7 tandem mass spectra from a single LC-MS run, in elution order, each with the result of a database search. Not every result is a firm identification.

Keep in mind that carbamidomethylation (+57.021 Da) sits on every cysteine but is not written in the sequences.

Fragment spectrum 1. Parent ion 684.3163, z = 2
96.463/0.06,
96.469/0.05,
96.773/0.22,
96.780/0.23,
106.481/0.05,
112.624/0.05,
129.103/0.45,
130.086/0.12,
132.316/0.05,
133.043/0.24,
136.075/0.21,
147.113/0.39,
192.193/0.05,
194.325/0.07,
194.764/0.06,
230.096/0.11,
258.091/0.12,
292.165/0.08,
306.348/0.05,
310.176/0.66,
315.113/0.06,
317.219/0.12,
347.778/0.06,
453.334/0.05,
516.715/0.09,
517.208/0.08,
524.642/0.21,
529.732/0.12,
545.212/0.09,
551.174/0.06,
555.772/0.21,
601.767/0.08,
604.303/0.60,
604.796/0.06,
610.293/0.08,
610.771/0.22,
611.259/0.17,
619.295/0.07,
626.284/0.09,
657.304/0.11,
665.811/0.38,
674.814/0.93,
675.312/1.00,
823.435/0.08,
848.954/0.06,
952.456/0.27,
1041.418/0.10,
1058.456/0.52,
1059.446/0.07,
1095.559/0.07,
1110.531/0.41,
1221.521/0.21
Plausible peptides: {"CPGTEVREEYK": "99%"}
Formula: C57H90N16O21S
Mass error: -0.5 ppm
Fragment annotation:
96.463/0.06 unassigned,
96.469/0.05 unassigned,
96.773/0.22 unassigned,
96.780/0.23 unassigned,
106.481/0.05 unassigned,
112.624/0.05 unassigned,
129.103/0.45 y1-18,
130.086/0.12 y1-17,
132.316/0.05 unassigned,
133.043/0.24 a1,
136.075/0.21 immonium Y,
147.113/0.39 y1,
192.193/0.05 unassigned,
194.325/0.07 unassigned,
194.764/0.06 unassigned,
230.096/0.11 a2,
258.091/0.12 b2,
292.165/0.08 y2-18,
306.348/0.05 unassigned,
310.176/0.66 y2,
315.113/0.06 b3,
317.219/0.12 unassigned,
347.778/0.06 unassigned,
453.334/0.05 unassigned,
516.715/0.09 unassigned,
517.208/0.08 a5,
524.642/0.21 unassigned,
529.732/0.12 b9^2+,
545.212/0.09 b5,
551.174/0.06 unassigned,
555.772/0.21 y9^2+,
601.767/0.08 unassigned,
604.303/0.60 y10^2+,
604.796/0.06 unassigned,
610.293/0.08 unassigned,
610.771/0.22 unassigned,
611.259/0.17 b10^2+,
619.295/0.07 unassigned,
626.284/0.09 unassigned,
657.304/0.11 unassigned,
665.811/0.38 unassigned,
674.814/0.93 unassigned,
675.312/1.00 precursor-18^2+,
823.435/0.08 y6,
848.954/0.06 unassigned,
952.456/0.27 y7,
1041.418/0.10 b9-17,
1058.456/0.52 b9,
1059.446/0.07 unassigned,
1095.559/0.07 unassigned,
1110.531/0.41 y9,
1221.521/0.21 b10

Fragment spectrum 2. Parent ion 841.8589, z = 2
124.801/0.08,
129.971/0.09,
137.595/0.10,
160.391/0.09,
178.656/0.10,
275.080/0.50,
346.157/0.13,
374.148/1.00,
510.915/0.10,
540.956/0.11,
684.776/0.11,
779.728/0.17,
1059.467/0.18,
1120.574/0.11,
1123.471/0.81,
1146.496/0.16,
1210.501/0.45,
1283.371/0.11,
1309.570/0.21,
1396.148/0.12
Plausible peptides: {"CNVVSPGSTDTDM[+15.9949]QR": "90%"}
Formula: C64H107N21O28S2
Mass error: -0.2 ppm
Fragment annotation:
124.801/0.08 unassigned,
129.971/0.09 unassigned,
137.595/0.10 unassigned,
160.391/0.09 unassigned,
178.656/0.10 unassigned,
275.080/0.50 b2,
346.157/0.13 a3,
374.148/1.00 b3,
510.915/0.10 unassigned,
540.956/0.11 unassigned,
684.776/0.11 unassigned,
779.728/0.17 unassigned,
1059.467/0.18 y10-64,
1120.574/0.11 unassigned,
1123.471/0.81 y10,
1146.496/0.16 y11-64,
1210.501/0.45 y11,
1283.371/0.11 unassigned,
1309.570/0.21 y12,
1396.148/0.12 unassigned

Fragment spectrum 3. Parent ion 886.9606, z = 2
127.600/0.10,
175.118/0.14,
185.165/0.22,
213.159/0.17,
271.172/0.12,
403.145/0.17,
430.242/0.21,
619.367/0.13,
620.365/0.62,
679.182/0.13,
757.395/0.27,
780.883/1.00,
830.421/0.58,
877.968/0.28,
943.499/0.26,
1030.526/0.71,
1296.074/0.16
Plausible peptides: {"IVTEGDKSSVVNNPTGR": "90%"}
Formula: C73H125N23O28
Mass error: +0.1 ppm
Fragment annotation:
127.600/0.10 unassigned,
175.118/0.14 y1,
185.165/0.22 a2,
213.159/0.17 b2,
271.172/0.12 unassigned,
403.145/0.17 internal TEGD,
430.242/0.21 y4,
619.367/0.13 unassigned,
620.365/0.62 unassigned,
679.182/0.13 unassigned,
757.395/0.27 y7,
780.883/1.00 y15^2+,
830.421/0.58 b8,
877.968/0.28 unassigned,
943.499/0.26 y9,
1030.526/0.71 y10,
1296.074/0.16 unassigned

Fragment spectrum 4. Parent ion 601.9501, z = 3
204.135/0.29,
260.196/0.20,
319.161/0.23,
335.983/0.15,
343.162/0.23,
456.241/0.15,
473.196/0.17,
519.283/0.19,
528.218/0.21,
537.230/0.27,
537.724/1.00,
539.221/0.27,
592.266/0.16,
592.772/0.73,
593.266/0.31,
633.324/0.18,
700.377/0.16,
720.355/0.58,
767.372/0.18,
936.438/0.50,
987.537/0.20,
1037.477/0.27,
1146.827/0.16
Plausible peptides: {"NPGNSSPITSESNTVDGK": "90%"}
Formula: C72H118N22O32
Mass error: +0.1 ppm
Fragment annotation:
204.135/0.29 y2,
260.196/0.20 unassigned,
319.161/0.23 y3,
335.983/0.15 unassigned,
343.162/0.23 unassigned,
456.241/0.15 unassigned,
473.196/0.17 unassigned,
519.283/0.19 y5,
528.218/0.21 unassigned,
537.230/0.27 unassigned,
537.724/1.00 unassigned,
539.221/0.27 b6-18,
592.266/0.16 unassigned,
592.772/0.73 unassigned,
593.266/0.31 unassigned,
633.324/0.18 y6,
700.377/0.16 unassigned,
720.355/0.58 y7,
767.372/0.18 b8,
936.438/0.50 y9,
987.537/0.20 unassigned,
1037.477/0.27 y10,
1146.827/0.16 unassigned

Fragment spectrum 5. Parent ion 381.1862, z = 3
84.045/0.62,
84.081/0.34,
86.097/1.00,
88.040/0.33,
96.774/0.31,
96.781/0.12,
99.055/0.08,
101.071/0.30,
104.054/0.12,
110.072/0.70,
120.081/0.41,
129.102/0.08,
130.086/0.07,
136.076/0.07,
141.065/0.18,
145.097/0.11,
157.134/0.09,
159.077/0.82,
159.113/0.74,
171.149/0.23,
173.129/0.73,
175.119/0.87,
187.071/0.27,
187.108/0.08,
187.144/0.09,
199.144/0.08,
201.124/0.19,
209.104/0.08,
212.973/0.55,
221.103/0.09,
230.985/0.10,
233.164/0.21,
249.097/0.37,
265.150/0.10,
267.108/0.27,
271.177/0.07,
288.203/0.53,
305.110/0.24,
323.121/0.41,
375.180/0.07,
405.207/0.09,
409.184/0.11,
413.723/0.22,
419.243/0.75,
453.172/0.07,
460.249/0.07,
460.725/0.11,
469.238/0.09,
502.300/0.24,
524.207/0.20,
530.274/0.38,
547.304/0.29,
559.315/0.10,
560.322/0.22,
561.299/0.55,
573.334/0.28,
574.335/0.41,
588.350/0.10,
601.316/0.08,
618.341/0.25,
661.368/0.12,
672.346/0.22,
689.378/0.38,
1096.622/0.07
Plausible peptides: {"DAEHAAQMLR": "99%"}
Formula: C46H76N16O16S
Mass error: +1.9 ppm
Fragment annotation:
84.045/0.62 immonium E-18,
84.081/0.34 unassigned,
86.097/1.00 immonium L/I,
88.040/0.33 a1,
96.774/0.31 unassigned,
96.781/0.12 unassigned,
99.055/0.08 unassigned,
101.071/0.30 immonium Q,
104.054/0.12 immonium M,
110.072/0.70 immonium H,
120.081/0.41 unassigned,
129.102/0.08 unassigned,
130.086/0.07 unassigned,
136.076/0.07 unassigned,
141.065/0.18 unassigned,
145.097/0.11 unassigned,
157.134/0.09 unassigned,
159.077/0.82 a2,
159.113/0.74 unassigned,
171.149/0.23 unassigned,
173.129/0.73 unassigned,
175.119/0.87 y1,
187.071/0.27 b2,
187.108/0.08 unassigned,
187.144/0.09 unassigned,
199.144/0.08 unassigned,
201.124/0.19 unassigned,
209.104/0.08 internal HA,
212.973/0.55 unassigned,
221.103/0.09 unassigned,
230.985/0.10 unassigned,
233.164/0.21 unassigned,
249.097/0.37 internal EH-18,
265.150/0.10 unassigned,
267.108/0.27 internal EH,
271.177/0.07 y2-17,
288.203/0.53 y2,
305.110/0.24 unassigned,
323.121/0.41 unassigned,
375.180/0.07 precursor-18^3+,
405.207/0.09 y7-17^2+,
409.184/0.11 internal AEHA,
413.723/0.22 y7^2+,
419.243/0.75 y3,
453.172/0.07 b4,
460.249/0.07 unassigned,
460.725/0.11 unassigned,
469.238/0.09 y8-18^2+,
502.300/0.24 unassigned,
524.207/0.20 b5,
530.274/0.38 y4-17,
547.304/0.29 y4,
559.315/0.10 unassigned,
560.322/0.22 unassigned,
561.299/0.55 unassigned,
573.334/0.28 unassigned,
574.335/0.41 unassigned,
588.350/0.10 unassigned,
601.316/0.08 y5-17,
618.341/0.25 y5,
661.368/0.12 unassigned,
672.346/0.22 y6-17,
689.378/0.38 y6,
1096.622/0.07 unassigned

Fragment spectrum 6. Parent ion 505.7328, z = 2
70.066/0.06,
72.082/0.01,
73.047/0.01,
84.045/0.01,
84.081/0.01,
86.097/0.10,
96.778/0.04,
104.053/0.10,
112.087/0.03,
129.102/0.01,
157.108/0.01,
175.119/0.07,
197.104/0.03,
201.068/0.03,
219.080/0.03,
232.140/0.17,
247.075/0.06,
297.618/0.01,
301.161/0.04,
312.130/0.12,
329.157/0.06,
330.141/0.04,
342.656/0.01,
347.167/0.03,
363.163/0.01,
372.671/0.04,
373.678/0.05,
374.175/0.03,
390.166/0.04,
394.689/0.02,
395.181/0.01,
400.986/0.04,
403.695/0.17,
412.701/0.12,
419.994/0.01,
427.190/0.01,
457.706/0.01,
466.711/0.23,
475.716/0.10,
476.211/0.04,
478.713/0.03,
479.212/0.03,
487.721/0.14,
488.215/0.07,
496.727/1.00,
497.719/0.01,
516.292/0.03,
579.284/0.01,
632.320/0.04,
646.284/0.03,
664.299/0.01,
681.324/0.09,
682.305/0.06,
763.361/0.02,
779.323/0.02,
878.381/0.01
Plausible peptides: {"LLNM[+15.9949]MCGR": "60%", "LLNMM[+15.9949]CGR": "20%", "anything else": "20%"}
These differ only in where the modification sits.
Fragment annotation for the leading candidate:
70.066/0.06 unassigned,
72.082/0.01 unassigned,
73.047/0.01 unassigned,
84.045/0.01 unassigned,
84.081/0.01 unassigned,
86.097/0.10 immonium L/I,
96.778/0.04 unassigned,
104.053/0.10 immonium M,
112.087/0.03 immonium R-17,
129.102/0.01 unassigned,
157.108/0.01 y1-18,
175.119/0.07 y1,
197.104/0.03 unassigned,
201.068/0.03 unassigned,
219.080/0.03 unassigned,
232.140/0.17 y2,
247.075/0.06 unassigned,
297.618/0.01 unassigned,
301.161/0.04 unassigned,
312.130/0.12 unassigned,
329.157/0.06 unassigned,
330.141/0.04 unassigned,
342.656/0.01 unassigned,
347.167/0.03 unassigned,
363.163/0.01 unassigned,
372.671/0.04 unassigned,
373.678/0.05 unassigned,
374.175/0.03 unassigned,
390.166/0.04 unassigned,
394.689/0.02 unassigned,
395.181/0.01 unassigned,
400.986/0.04 unassigned,
403.695/0.17 unassigned,
412.701/0.12 unassigned,
419.994/0.01 unassigned,
427.190/0.01 unassigned,
457.706/0.01 unassigned,
466.711/0.23 unassigned,
475.716/0.10 unassigned,
476.211/0.04 unassigned,
478.713/0.03 unassigned,
479.212/0.03 unassigned,
487.721/0.14 unassigned,
488.215/0.07 unassigned,
496.727/1.00 precursor-18^2+,
497.719/0.01 unassigned,
516.292/0.03 unassigned,
579.284/0.01 unassigned,
632.320/0.04 unassigned,
646.284/0.03 unassigned,
664.299/0.01 unassigned,
681.324/0.09 unassigned,
682.305/0.06 unassigned,
763.361/0.02 unassigned,
779.323/0.02 b6,
878.381/0.01 unassigned

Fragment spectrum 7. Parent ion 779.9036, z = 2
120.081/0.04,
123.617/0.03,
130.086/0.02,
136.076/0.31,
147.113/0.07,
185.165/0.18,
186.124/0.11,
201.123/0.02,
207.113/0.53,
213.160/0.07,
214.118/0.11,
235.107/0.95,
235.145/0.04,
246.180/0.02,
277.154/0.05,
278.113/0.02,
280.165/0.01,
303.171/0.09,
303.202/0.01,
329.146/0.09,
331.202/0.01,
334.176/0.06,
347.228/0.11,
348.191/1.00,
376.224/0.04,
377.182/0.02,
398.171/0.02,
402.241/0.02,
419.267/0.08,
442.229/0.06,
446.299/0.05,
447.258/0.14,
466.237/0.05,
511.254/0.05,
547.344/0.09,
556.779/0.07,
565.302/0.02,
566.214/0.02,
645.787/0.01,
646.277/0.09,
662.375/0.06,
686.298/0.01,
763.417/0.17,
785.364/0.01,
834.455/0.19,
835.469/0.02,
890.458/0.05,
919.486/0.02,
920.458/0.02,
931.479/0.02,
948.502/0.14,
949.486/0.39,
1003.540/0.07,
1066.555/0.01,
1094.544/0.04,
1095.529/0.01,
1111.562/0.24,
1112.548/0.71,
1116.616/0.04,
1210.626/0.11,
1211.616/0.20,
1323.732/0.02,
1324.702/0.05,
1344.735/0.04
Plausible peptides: {"YALVVLHMDTPGDK": "70%", "anything else": "30%"}
Fragment annotation:
120.081/0.04 unassigned,
123.617/0.03 unassigned,
130.086/0.02 y1-17,
136.076/0.31 immonium Y,
147.113/0.07 y1,
185.165/0.18 internal LV-28,
186.124/0.11 unassigned,
201.123/0.02 unassigned,
207.113/0.53 a2,
213.160/0.07 internal LV,
214.118/0.11 unassigned,
235.107/0.95 b2,
235.145/0.04 unassigned,
246.180/0.02 unassigned,
277.154/0.05 unassigned,
278.113/0.02 unassigned,
280.165/0.01 unassigned,
303.171/0.09 unassigned,
303.202/0.01 unassigned,
329.146/0.09 unassigned,
331.202/0.01 unassigned,
334.176/0.06 unassigned,
347.228/0.11 unassigned,
348.191/1.00 b3,
376.224/0.04 unassigned,
377.182/0.02 unassigned,
398.171/0.02 unassigned,
402.241/0.02 unassigned,
419.267/0.08 a4,
442.229/0.06 unassigned,
446.299/0.05 unassigned,
447.258/0.14 b4,
466.237/0.05 unassigned,
511.254/0.05 unassigned,
547.344/0.09 unassigned,
556.779/0.07 y10^2+,
565.302/0.02 unassigned,
566.214/0.02 unassigned,
645.787/0.01 unassigned,
646.277/0.09 unassigned,
662.375/0.06 unassigned,
686.298/0.01 unassigned,
763.417/0.17 unassigned,
785.364/0.01 unassigned,
834.455/0.19 unassigned,
835.469/0.02 unassigned,
890.458/0.05 unassigned,
919.486/0.02 unassigned,
920.458/0.02 unassigned,
931.479/0.02 unassigned,
948.502/0.14 unassigned,
949.486/0.39 unassigned,
1003.540/0.07 unassigned,
1066.555/0.01 unassigned,
1094.544/0.04 y10-18,
1095.529/0.01 y10-17,
1111.562/0.24 unassigned,
1112.548/0.71 y10,
1116.616/0.04 unassigned,
1210.626/0.11 unassigned,
1211.616/0.20 y11,
1323.732/0.02 unassigned,
1324.702/0.05 y12,
1344.735/0.04 unassigned

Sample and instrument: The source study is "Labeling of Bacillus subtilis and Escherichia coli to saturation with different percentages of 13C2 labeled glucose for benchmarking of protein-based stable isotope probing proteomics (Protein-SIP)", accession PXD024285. Species listed for the study: Escherichia coli and Bacillus subtilis subsp. subtilis 6051-HGW. The digesting enzyme was trypsin. Data were collected with HCD fragmentation on Q Exactive Plus.